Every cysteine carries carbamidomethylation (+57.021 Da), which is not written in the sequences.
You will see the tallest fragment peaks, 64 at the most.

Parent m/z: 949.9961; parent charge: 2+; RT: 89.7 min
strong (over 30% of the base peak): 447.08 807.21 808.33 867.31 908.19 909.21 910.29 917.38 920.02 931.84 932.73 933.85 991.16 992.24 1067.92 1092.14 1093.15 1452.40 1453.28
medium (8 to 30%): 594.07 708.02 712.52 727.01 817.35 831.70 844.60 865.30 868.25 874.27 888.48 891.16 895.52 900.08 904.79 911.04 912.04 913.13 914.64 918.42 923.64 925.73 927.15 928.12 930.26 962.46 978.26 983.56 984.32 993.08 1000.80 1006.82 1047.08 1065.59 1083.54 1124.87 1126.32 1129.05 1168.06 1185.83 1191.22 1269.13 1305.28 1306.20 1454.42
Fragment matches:
mz,ion
447.08,y4
594.07,y5
991.16,y8
1092.14,y9
1191.22,y10
807.21,b9
908.19,b10
1305.28,b13
1452.40,b14
891.16,b10-NH3
708.02,y6 or b8
808.33,b9 M+1
1306.20,b13 M+1
1453.28,b14 M+1
Suggested sequence: QPVGVVGAVTPWNFPLAM(+15.99) (confidence 35%); none of these (confidence 65%)
Measured neutral mass: 1897.978 Da

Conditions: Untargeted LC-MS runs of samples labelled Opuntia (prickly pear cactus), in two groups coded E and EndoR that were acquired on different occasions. Enzyme used for proteolysis: trypsin. Fragmentation type: CID. Fragment masses are of low resolution, good to about 0.5 m/z.